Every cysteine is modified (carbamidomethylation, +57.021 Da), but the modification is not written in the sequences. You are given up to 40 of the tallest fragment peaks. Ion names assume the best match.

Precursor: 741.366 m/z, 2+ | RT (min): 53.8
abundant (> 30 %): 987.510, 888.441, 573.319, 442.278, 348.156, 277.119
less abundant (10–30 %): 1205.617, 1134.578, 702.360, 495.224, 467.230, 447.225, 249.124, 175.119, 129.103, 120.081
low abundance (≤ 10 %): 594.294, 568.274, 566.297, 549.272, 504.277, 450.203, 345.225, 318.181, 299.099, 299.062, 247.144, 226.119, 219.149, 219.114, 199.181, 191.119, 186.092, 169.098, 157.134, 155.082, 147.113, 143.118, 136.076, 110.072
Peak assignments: 175.119 y1 | 573.319 y5 | 702.360 y6 | 888.441 y7 | 987.510 y8 | 1134.578 y9 | 1205.617 y10 | 277.119 b2 | 348.156 b3 | 495.224 b4 | 594.294 b5 | 249.124 a2 | 467.230 a4 | 566.297 a5 | 169.098 int PA | 191.119 int AF-CO | 219.114 int AF | 219.149 int FV-CO | 247.144 int FV | 318.181 int AFV | 447.225 int EAFV | 120.081 imm. F
Match: FEAFVWEPAMVR
P(correct): 99%
Molecular formula: C71H100N16O17S | Calculated monoisotopic mass: 1480.7173 Da | Protein: T-complex protein 1 subunit eta (CCT7, Q99832) | Measured neutral mass: 1480.717 Da | Residues the ladder does not order: F1-E2, P8-V11

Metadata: The sample is from Homo sapiens. Fragmented using HCD.